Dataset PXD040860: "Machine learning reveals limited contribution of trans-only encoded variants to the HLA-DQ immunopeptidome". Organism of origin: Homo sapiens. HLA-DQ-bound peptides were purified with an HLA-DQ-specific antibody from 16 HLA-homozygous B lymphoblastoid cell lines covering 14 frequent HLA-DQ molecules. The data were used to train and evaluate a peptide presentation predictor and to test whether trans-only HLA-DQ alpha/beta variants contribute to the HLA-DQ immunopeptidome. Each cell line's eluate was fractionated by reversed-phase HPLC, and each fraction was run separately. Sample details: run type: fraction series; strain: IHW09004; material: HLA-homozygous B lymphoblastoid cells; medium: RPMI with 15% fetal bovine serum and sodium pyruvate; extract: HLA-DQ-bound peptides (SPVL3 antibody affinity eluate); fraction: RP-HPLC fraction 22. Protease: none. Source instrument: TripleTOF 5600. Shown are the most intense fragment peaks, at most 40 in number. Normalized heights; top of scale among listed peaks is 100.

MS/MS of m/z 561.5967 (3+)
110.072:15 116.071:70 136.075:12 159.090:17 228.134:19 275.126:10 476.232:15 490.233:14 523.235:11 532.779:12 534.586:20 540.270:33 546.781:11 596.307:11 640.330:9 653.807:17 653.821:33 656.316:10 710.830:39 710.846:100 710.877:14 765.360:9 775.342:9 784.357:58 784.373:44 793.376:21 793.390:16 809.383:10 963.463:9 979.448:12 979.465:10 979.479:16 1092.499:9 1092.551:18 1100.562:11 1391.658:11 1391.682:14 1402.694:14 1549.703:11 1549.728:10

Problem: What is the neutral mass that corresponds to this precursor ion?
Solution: 1681.768 Da, which is the difference m/z − 1.00728 multiplied by 3.

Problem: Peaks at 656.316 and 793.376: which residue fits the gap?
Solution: The spacing comes out at 137.060. That corresponds to histidine (H), residue mass 137.059.

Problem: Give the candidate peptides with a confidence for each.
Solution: LNYQHHWIVDNM[+15.9949]P (99%)

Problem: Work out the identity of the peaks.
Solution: 710.846 is b11++; 116.071 is y1; 784.357 is b12++; 653.821 is b10++; 793.376 is b6; 228.134 is b2; 1092.551 is b8; 159.090 is imm. W; 110.072 is imm. H; 490.233 is b7++; 979.448 is b7; 136.075 is imm. Y; 546.781 is b8++; 1391.658 is y11-CH4SO; 1549.703 is b12-H2O; 596.307 is b9++; 275.126 is internal HH; 656.316 is b5; 775.342 is b12-H2O++; 640.330 is y6-CH4SO

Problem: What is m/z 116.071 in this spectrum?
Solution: The peak at m/z 116.071 comes from y1, that is, the last residue (P), charge 1+.

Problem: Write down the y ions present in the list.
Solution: y1.

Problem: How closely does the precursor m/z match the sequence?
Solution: Against the calculated m/z of 561.5963, the error is +0.7 ppm.